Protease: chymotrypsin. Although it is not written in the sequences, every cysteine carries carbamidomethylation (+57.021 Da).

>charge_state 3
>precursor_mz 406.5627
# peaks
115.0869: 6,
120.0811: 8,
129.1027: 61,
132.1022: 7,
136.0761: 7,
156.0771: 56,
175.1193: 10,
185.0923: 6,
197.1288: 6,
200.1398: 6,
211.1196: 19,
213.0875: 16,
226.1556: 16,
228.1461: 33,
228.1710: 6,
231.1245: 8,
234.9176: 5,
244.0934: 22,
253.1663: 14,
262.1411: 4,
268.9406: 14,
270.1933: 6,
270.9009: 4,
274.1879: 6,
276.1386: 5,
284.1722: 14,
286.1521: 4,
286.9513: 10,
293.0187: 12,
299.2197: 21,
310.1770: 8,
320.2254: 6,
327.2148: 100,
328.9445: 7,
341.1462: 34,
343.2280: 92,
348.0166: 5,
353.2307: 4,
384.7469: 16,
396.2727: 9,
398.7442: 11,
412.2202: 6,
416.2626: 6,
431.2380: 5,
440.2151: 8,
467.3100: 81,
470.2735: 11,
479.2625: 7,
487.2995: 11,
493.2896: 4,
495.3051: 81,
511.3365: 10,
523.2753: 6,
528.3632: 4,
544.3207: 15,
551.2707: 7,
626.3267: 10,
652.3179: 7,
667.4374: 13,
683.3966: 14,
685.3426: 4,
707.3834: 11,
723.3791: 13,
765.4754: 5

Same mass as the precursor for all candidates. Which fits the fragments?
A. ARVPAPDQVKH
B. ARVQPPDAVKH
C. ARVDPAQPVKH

A
In terms of matched b and y ions, the counts are 8 for A, 4 for B and 4 for C.

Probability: 99%
Annotation: 156.08: y(1), 211.12: b(2)-NH3, 228.15: b(2), 284.17: y(2), 299.22: a(3), 327.21: b(3), 341.15: int(PDQ), 353.23: int(RVP), 440.22: int(PDQV), 467.31: a(5), 493.29: y(4)-H2O, 495.31: b(5), 626.33: y(5), 707.38: b(7), 723.38: y(6)